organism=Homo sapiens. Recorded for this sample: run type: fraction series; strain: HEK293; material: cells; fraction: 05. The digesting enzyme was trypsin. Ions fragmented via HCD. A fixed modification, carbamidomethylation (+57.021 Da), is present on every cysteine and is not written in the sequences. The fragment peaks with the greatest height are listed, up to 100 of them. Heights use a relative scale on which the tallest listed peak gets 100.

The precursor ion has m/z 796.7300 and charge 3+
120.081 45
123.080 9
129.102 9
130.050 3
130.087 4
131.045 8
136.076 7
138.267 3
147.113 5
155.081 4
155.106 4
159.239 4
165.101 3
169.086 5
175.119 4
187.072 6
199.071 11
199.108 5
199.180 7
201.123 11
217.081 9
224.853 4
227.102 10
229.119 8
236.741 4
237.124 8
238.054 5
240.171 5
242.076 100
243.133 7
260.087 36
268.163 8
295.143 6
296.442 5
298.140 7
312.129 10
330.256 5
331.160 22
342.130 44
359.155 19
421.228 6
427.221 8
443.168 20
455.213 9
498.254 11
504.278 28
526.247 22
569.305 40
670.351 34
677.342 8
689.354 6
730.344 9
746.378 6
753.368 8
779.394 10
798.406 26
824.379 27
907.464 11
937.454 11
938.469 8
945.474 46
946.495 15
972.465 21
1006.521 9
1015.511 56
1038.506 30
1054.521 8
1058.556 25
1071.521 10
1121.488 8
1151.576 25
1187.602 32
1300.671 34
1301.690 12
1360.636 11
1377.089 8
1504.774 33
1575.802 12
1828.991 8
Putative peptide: [+43.0058]-SEVPEDLAGFIELFQTPSHTK
Posterior probability: 99%
Modified residues: carbamylation on the N-terminus
Elemental formula: C107H162N26O36
Calculated mass: 2387.1645 Da
Species: Homo sapiens
Neutral mass: 2387.168 Da
Peak labels: b2-H2O = 242.076, y18²⁺ = 1015.511, y8 = 945.474, immonium F = 120.081, int PED = 342.130, y5 = 569.305, b2 = 260.087, y6 = 670.351, y11 = 1300.671, y13 = 1504.774, y10 = 1187.602, y7 = 798.406, y9 = 1058.556, int PEDLA = 526.247, a3 = 331.160, b3 = 359.155, y14 = 1575.802, int EV-CO = 201.123, y14-H2O²⁺ = 779.394, int PE = 227.102, int EVPE = 455.213, y1-H2O = 129.102, y18³⁺ = 677.342, int EV = 229.119, b1 = 131.045, int IE = 243.133, int TP = 199.108, y1 = 147.113, y1-NH3 = 130.087